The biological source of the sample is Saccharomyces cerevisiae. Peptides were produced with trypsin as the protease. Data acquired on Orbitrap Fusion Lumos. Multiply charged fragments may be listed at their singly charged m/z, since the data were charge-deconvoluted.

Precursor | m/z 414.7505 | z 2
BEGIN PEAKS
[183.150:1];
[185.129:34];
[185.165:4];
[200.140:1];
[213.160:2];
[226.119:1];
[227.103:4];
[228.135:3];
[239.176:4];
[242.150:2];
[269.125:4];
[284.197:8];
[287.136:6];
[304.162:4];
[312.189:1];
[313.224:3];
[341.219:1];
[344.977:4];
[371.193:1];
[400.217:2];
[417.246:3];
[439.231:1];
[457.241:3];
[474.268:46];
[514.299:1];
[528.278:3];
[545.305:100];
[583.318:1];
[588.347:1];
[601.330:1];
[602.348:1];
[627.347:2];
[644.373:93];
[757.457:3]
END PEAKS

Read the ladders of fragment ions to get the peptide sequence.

The 2+ precursor ion, m/z 414.7505, has neutral mass 827.486 Da.

y ions: C-terminus first, starting mass water plus a proton (19.018):
y2 304.162: +285.144 = a mass that would fit E + R, or V + W
y3 417.246: +113.084 = L/I
y4 474.268: +57.022 = G
y5 545.305: +71.037 = A
y6 644.373: +99.068 = V
y7 757.457: +113.084 = L/I
How far from the last y ion to MH+? 71.04 = A

From a start of one proton (1.007), the b ions read from the N-terminal end:
b2 185.129: +184.122 = a mass that would fit A + L/I
b3 284.197: +99.068 = V

Combined: ALVAGL<285.144>. These steps give only the mass of each gap. Mass does not tell L from I, so L stands for either.

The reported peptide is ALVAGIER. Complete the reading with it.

285.144 = ER (calculated 285.144)
The peptide's calculated mass is 827.487 Da.

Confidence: 0.99
Labelled peaks: 185.129 b2 | 185.165 internal-LV-CO | 213.160 internal-LV | 228.135 internal-VAG | 242.150 internal-AGI | 284.197 b3 | 287.136 y2-NH3 | 304.162 y2 | 341.219 internal-LVAG | 371.193 internal-AGIE | 400.217 y3-NH3 | 417.246 y3 | 457.241 y4-NH3 | 474.268 y4 | 528.278 y5-NH3 | 545.305 y5 | 627.347 y6-NH3 | 644.373 y6 | 757.457 y7